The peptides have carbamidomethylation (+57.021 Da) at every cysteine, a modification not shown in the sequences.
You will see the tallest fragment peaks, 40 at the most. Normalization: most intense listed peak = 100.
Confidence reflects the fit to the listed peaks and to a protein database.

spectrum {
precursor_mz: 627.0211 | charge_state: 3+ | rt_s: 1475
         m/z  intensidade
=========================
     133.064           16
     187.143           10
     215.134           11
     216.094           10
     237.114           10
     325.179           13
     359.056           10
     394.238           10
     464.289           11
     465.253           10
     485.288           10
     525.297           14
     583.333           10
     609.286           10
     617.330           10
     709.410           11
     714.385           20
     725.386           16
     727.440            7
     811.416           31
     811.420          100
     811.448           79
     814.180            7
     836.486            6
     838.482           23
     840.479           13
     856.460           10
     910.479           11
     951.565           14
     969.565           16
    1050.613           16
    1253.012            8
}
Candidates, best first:
1) TLNTIALELVPPNLEGGK (prob. 0.90)
Modifications: none
Calculated monoisotopic mass: 1878.0462 Da
Precursor error: -2.5 ppm
Bond coverage: 4 of 17
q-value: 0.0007
Order not fixed by the main ion series: T1-L7, E8-L9, V10-P11, N13-K18
Marked peaks: a(2) = 187.143 | y(6) = 617.330 | y(7) = 714.385 | b(7) = 727.440 | b(8)-H2O = 838.482 | b(9)-H2O = 951.565 | b(9) = 969.565

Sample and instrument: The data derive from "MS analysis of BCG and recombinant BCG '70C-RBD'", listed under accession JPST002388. The sample: organism: Mycobacterium bovis BCG; medium: Sauton medium; extract: SDS-PAGE gel band, in-gel trypsin digest. The peptides result from digestion with trypsin. The measurements were made on TripleTOF 5600.